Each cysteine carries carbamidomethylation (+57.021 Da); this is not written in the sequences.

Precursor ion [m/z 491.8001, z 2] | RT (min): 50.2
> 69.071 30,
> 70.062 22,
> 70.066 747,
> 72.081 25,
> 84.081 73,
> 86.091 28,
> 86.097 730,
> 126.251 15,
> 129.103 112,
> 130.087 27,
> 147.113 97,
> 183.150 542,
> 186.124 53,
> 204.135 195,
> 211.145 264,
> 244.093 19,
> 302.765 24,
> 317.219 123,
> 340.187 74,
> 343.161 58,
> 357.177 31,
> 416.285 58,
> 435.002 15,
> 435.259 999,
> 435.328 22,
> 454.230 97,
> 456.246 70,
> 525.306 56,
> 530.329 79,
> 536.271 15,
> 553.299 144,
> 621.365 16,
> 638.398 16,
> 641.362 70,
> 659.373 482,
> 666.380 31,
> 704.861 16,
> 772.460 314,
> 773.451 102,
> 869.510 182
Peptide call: IPIENVLGK - near certain, 99%
Elemental formula: C45H79N11O13
Explained intensity: 94%
Backbone bonds with an ion: 8 of 8
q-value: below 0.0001
Peak assignments: Imm-P at 70.066 | Imm-V at 72.081 | Imm-K-NH3 at 84.081 | Imm-L/I at 86.097 | y1-H2O at 129.103 | y1-NH3 at 130.087 | y1 at 147.113 | a2 at 183.150 | y2-H2O at 186.124 | y2 at 204.135 | b2 at 211.145 | EN internal at 244.093 | y3 at 317.219 | PIE internal at 340.187 | ENV internal at 343.161 | IEN internal at 357.177 | y4 at 416.285 | y8++ at 435.259 | PIEN internal at 454.230 | IENV internal at 456.246 | y5 at 530.329 | PIENV internal at 553.299 | y6-H2O at 641.362 | y6 at 659.373 | b6 at 666.380 | y7 at 772.460 | y8 at 869.510

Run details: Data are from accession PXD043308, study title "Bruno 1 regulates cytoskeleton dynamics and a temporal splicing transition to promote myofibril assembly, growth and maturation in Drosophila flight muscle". The sample was prepared from Drosophila melanogaster. Sample conditions: material: flight muscle. The digestion used trypsin. Data were collected with HCD fragmentation on Q Exactive HF.